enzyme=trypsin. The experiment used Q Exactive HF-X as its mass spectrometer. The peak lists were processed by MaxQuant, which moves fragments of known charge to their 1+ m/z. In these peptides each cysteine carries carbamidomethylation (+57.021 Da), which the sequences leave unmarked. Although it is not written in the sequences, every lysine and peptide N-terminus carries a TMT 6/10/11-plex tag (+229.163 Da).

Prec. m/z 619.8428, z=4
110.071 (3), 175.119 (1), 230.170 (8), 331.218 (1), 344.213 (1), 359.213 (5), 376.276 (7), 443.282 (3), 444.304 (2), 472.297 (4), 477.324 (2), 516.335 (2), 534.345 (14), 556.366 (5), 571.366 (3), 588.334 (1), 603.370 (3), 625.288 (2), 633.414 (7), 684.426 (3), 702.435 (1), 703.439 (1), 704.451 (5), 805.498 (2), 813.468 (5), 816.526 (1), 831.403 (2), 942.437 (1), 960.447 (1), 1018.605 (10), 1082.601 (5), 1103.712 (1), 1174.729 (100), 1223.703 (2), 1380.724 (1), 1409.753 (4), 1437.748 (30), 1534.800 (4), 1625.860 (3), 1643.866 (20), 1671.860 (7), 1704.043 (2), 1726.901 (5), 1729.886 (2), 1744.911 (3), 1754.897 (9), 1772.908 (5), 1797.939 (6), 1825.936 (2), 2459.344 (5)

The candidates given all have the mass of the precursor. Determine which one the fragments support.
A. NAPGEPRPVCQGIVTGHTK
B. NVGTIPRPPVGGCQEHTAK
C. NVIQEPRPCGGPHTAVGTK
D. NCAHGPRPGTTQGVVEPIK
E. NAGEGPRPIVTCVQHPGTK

C, that is, NVIQEPRPCGGPHTAVGTK.

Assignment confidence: 99%
Fragment ions: {"110.07": "immonium H", "230.17": "cleaved tag", "344.21": "b1+", "376.28": "y1+", "443.28": "b2+", "477.32": "y2+", "516.34": "y3-H2O+", "534.35": "y3+", "556.37": "b3+", "625.29": "internal-PRPCGG", "633.41": "y4+", "684.43": "b4+", "704.45": "y5+", "805.50": "y6+", "813.47": "b5+", "1380.72": "b10+", "1409.75": "a11+", "1437.75": "b11+", "1534.80": "b12+", "1643.87": "a13+", "1671.86": "b13+", "1744.91": "a14+", "1754.90": "b14-H2O+", "1772.91": "b14+", "1825.94": "b15-H2O+"}